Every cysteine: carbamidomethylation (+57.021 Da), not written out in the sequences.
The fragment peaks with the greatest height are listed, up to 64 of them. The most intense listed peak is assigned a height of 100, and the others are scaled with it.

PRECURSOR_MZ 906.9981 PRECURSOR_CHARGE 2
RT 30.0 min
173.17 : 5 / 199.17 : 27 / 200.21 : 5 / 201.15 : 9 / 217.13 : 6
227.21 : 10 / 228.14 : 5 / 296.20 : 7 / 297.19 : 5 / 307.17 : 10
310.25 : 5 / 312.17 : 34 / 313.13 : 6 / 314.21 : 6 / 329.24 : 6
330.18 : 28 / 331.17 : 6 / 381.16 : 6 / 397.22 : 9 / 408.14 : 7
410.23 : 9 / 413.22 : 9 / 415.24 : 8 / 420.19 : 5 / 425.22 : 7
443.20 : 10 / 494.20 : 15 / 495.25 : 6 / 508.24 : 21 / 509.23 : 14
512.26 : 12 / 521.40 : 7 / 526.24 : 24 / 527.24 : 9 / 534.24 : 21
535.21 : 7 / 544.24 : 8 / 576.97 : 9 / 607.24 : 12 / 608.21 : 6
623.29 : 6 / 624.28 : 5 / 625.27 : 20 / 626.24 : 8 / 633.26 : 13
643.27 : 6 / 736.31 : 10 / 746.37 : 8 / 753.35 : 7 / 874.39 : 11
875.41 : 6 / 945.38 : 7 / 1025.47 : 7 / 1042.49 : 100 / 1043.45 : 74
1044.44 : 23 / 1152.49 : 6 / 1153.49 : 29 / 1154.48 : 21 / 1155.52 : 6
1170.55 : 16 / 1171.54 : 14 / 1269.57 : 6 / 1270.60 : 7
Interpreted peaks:
y2 +CK 307.17
y3 +L 420.19
y4 +N 534.24
y5 +V 633.26
y6 +L 746.37
y8 +GA 874.39
y9 +A 945.38
y10 +P 1042.49
y11 +Q 1170.55
y12 +V 1269.57
b2 +ES 217.13
b3 +L 330.18
b4 +L 443.20
b5 +T 544.24
b6 +V 643.27
y10-17 1025.47
y11-17 1153.49
b3-18 312.17
b4-18 425.22
b5-18 526.24
b6-18 625.27
b7-18 753.35
a4 415.24
b5-18 13C 527.24
y4 13C 535.21
b6-18 13C 626.24
y8 13C 875.41
y10 13C 1043.45
y11-17 13C 1154.48
y11 13C 1171.54
Hits:
1. ESLLTVQPAGALVNLCK, 99%
Bonds covered: 13 of 16
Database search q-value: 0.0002
Protein match: RNA cytidine acetyltransferase (l(1)G0020, Q9W3C1)
Location: 235-251
Protein's organism: Drosophila melanogaster
Neutral mass: 1811.982 Da
Residues whose order the peaks leave open: E1-S2, G10-A11, C16-K17

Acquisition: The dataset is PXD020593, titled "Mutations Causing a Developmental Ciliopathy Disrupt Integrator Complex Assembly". The study covers Drosophila melanogaster and Homo sapiens. Cleavage enzyme: trypsin. MS instrument: Orbitrap Fusion. Fragment m/z values are accurate only to about 0.5.